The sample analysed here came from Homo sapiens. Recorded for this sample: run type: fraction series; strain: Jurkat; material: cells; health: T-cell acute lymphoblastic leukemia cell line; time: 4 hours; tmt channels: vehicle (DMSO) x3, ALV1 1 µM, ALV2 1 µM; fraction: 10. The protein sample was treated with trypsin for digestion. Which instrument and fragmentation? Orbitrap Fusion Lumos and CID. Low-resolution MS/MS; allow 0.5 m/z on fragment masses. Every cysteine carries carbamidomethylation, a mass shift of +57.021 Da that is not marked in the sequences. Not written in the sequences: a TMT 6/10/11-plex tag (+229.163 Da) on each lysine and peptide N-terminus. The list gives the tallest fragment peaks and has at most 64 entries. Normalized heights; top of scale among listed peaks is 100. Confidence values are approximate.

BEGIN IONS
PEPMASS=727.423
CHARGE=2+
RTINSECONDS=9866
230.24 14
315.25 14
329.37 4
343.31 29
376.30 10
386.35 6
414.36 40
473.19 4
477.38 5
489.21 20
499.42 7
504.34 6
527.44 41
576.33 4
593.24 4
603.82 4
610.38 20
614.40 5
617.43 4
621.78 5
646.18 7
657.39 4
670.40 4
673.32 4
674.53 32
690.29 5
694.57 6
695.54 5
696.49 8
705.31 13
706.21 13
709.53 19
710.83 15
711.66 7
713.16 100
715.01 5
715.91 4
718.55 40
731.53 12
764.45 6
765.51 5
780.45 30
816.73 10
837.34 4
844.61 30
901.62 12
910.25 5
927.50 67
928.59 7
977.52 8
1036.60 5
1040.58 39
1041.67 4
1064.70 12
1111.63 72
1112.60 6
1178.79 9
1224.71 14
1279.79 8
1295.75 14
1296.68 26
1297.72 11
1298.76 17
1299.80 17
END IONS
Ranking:
1. LAIFGIGYNTR | high, 99%
Elemental formula: C65[13C]4H109N16[15N]O17
Share of listed intensity explained: 55%
Cleavages seen: 10 of 10
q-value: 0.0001
Source protein: Myb/SANT-like DNA-binding domain-containing protein 2 (MSANTD2, Q6P1R3)
Location: 313-323
Taxon: Homo sapiens
Stretches of unproven order: none
Peak assignments: y5 at 610.38 | y7 at 780.45 | y8 at 927.50 | y9 at 1040.58 | y10 at 1111.63 | b1 at 343.31 | b2 at 414.36 | b3 at 527.44 | b4 at 674.53 | b5 at 731.53 | b6 at 844.61 | b7 at 901.62 | b8 at 1064.70 | b9 at 1178.79 | b10 at 1279.79 | y5-NH3 at 593.24 | a1 at 315.25 | a2 at 386.35 | a3 at 499.42 | a8 at 1036.60 | prec-H2O^2 at 718.55 | y8 M+1 at 928.59 | y9 M+1 at 1041.67 | y10 M+1 at 1112.60